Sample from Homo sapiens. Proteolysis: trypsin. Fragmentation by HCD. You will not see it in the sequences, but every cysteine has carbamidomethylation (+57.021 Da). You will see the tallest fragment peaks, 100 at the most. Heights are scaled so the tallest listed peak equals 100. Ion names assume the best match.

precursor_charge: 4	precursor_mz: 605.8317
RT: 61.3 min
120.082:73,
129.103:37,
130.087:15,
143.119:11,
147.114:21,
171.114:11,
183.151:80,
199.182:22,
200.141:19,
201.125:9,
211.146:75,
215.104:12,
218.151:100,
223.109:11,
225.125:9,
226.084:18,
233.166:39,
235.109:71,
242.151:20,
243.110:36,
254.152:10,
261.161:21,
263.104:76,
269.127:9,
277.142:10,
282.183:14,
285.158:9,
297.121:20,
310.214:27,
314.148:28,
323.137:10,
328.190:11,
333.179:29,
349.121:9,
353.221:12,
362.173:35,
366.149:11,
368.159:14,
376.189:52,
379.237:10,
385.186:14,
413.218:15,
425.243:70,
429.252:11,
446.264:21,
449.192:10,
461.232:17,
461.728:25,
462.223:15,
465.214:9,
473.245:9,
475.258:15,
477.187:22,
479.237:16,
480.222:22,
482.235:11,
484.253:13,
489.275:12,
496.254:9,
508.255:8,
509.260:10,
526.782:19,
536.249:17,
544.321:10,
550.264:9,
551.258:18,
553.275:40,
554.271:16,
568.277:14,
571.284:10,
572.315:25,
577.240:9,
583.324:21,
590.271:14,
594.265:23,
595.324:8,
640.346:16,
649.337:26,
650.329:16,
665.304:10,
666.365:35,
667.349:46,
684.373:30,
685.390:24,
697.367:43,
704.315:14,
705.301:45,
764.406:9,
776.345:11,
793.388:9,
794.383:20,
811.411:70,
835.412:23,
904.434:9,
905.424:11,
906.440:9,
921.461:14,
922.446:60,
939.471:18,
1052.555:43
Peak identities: {"147.114": "y_1 +K", "218.151": "y_2 +A", "333.179": "y_3 +D", "446.264": "y_4 +L", "583.324": "y_5 +H", "640.346": "y_6 +G", "697.367": "y_7 +G", "811.411": "y_8 +N", "939.471": "y_9 +Q", "1052.555": "y_10 +I", "526.782": "y_10++", "171.114": "b_2 +VA", "285.158": "b_3 +N", "413.218": "b_4 +Q", "484.253": "b_5 +A", "571.284": "b_6 +S", "684.373": "b_7 +L", "129.103": "y_1-H2O", "130.087": "y_1-NH3", "200.141": "y_2-H2O", "201.125": "y_2-NH3", "794.383": "y_8-NH3", "921.461": "y_9-H2O", "922.446": "y_9-NH3", "461.232": "y_9-H2O++", "461.728": "y_9-NH3++", "553.275": "b_6-H2O", "666.365": "b_7-H2O", "667.349": "b_7-NH3", "764.406": "b_8-NH3", "143.119": "a_2", "310.214": "internal PLV", "314.148": "internal ANQ", "328.190": "internal LVD", "362.173": "internal VDF", "376.189": "internal DFI", "385.186": "internal ANQA", "425.243": "internal PLVD", "475.258": "internal LVDF", "489.275": "internal DFII", "572.315": "internal PLVDF", "120.082": "imm F"}
Matches: {"VANQASLPLVDFIIQNGGHLDAK": "99%"}
Modified residues: none; Molecular formula: C108H174N30O33; Calculated mass: 2419.2860 Da; Precursor mass error: +4.8 ppm; Explained intensity: 52%; Bond coverage: 16 of 22; Organism: Homo sapiens; Precursor neutral mass: 2419.298 Da; Residues whose order the peaks leave open: V1-A2, P8-I13